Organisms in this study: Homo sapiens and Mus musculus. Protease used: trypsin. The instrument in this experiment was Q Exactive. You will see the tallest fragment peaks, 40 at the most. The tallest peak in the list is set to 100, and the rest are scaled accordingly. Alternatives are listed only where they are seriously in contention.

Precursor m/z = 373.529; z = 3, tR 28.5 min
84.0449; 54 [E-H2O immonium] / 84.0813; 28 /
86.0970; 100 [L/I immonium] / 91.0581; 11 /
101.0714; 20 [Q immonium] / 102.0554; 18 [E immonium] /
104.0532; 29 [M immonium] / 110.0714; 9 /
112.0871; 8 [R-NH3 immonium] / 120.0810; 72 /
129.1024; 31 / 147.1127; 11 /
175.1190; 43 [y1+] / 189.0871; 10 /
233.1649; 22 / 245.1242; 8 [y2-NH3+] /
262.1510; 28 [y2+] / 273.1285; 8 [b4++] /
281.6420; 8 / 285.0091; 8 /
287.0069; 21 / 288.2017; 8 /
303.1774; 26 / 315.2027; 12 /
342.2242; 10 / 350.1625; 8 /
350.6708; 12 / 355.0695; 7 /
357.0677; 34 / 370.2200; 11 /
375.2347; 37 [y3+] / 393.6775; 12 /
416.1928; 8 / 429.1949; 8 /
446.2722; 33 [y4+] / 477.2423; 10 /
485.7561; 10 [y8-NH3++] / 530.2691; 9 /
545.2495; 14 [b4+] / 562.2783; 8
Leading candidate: MREQQALSR (secure, 99%)
Elemental formula: C44H79N17O15S
Calculated monoisotopic mass: 1117.5662 Da
Bond coverage: 5 of 8